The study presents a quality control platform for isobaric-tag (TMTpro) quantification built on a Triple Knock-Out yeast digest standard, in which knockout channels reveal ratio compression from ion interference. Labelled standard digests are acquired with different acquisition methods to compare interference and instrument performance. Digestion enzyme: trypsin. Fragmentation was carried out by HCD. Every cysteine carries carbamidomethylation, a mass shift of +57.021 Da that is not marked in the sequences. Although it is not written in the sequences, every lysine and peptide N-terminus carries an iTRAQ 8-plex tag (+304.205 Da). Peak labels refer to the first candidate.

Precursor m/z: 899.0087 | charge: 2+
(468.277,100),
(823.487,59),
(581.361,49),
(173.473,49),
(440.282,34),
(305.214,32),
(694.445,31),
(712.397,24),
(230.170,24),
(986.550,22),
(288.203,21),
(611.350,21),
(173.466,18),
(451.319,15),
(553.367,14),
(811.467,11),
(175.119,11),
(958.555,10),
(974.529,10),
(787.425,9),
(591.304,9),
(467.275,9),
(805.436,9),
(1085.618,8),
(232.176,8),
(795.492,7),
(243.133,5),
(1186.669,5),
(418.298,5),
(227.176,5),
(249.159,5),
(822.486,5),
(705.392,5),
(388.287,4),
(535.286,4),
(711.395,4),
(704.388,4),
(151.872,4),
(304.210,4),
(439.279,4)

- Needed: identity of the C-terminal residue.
  Residue: lysine (K).

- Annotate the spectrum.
  451.319 y1 +K | 611.350 y2 +C | 712.397 y3 +T | 811.467 y4 +V | 974.529 y5 +Y | 468.277 b1 +Y | 581.361 b2 +I | 694.445 b3 +L | 823.487 b4 +E | 986.550 b5 +Y | 1085.618 b6 +V | 1186.669 b7 +T | 440.282 a1 | 553.367 a2 | 795.492 a4 | 958.555 a5 | 227.176 internal IL | 243.133 internal LE | 305.214 intact tag

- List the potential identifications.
  YILEYVTCK (high, 99%)